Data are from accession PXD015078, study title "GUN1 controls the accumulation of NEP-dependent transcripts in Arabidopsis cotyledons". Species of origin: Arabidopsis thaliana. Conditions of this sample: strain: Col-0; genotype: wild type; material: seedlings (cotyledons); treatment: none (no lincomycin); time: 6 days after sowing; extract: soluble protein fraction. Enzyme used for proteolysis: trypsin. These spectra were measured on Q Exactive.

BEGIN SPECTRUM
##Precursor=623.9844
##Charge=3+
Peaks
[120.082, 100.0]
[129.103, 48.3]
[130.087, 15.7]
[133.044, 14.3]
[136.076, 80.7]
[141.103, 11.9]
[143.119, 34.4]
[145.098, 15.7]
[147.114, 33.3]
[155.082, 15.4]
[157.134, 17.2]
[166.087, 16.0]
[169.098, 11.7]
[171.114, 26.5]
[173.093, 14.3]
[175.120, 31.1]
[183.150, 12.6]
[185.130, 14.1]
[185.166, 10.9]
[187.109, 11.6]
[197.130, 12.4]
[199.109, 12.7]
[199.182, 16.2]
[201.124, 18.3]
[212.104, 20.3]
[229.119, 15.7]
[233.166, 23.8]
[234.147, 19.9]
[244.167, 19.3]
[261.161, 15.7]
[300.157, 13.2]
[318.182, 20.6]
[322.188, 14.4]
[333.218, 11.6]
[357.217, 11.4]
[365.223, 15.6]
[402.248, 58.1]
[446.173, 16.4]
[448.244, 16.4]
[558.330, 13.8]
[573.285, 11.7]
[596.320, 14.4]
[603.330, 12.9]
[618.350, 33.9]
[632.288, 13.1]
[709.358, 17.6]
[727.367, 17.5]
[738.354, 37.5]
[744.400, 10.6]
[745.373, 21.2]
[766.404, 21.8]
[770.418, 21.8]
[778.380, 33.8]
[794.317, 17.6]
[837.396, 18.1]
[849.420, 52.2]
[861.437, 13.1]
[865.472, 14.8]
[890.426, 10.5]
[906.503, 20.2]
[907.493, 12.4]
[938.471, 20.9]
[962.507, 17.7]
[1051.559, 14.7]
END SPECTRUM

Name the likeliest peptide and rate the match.
ATTDTAALYLAC[Carbamidomethyl]GIDVSK [0.99]

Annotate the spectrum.
y1 at 147.114, y2 at 234.147, y3 at 333.218, y4 at 448.244, y6 at 618.350, y7 at 778.380, y8 at 849.420, y9 at 962.507, b2 at 173.093, b7 at 632.288, b8 at 745.373, y1-H2O at 129.103, y1-NH3 at 130.087, b2-H2O at 155.082, b8-H2O at 727.367, b9-H2O at 890.426, a2 at 145.098, internal TAAL at 357.217, internal C[Carbamidomethyl]GID at 446.173, C(cam) immonium at 133.044, Y immonium at 136.076

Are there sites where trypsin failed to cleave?
None were missed.

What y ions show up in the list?
y1, y2, y3, y4, y6, y7, y8 and y9.